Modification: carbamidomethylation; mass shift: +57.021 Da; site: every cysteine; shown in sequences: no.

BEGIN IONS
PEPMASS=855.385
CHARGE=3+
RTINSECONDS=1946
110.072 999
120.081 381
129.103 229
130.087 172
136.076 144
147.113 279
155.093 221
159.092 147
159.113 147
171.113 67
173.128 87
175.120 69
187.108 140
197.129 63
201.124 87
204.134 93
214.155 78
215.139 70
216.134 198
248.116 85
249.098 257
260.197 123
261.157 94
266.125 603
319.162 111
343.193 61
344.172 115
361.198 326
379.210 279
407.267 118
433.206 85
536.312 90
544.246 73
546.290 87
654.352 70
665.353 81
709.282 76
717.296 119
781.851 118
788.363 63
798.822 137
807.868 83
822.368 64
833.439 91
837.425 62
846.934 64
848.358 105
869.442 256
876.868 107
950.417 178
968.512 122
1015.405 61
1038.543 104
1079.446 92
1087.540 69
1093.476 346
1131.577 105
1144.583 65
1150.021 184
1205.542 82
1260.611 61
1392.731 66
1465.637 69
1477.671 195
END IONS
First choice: HQLPSEEEHGCEYVGFEEFLK, 99%
Mods: only the fixed ones; Molecular formula: C114H162N28O38S; Calculated mass: 2563.1326 Da; Matched intensity: 70%; Bond coverage: 14 of 20; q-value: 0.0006; Species: Saccharomyces cerevisiae; Neutral mass: 2563.133 Da; Order not fixed by the main ion series: H1-Q2, P4-E8, G10-C11
Fragment ions: y(1) (147.11), y(2) (260.20), y(3) (407.27), y(3)²⁺ (204.13), y(4) (536.31), y(5) (665.35), y(7) (869.44), y(8) (968.51), y(9) (1131.58), y(10) (1260.61), y(12) (1477.67), y(13)²⁺ (807.87), y(18)²⁺ (1093.48), y(19)²⁺ (1150.02), b(2) (266.13), b(3) (379.21), b(8) (950.42), b(9)²⁺ (544.25), b(12)²⁺ (717.30), b(13)²⁺ (798.82), b(14)²⁺ (848.36), b(15)²⁺ (876.87), b(18)²⁺ (1079.45), y(1)-H2O (129.10), y(1)-NH3 (130.09), y(20)-NH3²⁺ (1205.54), b(2)-H2O (248.12), b(2)-NH3 (249.10), b(3)-H2O (361.20), internal VGFE (433.21), internal PSEEEH (709.28), imm H (110.07), imm F (120.08), imm Y (136.08)

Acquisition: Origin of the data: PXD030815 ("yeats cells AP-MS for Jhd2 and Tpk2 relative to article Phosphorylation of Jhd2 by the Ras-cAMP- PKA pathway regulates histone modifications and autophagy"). Taxon: Saccharomyces cerevisiae. Experimental condition: material: affinity-purified protein complexes from cell lysate; medium: YPD rich medium; time: grown to OD600 1.0; extract: anti-FLAG or IgG bead affinity purification, on-bead trypsin digest. Protease used: trypsin. Fragment spectra were generated by HCD and measured on Q Exactive HF.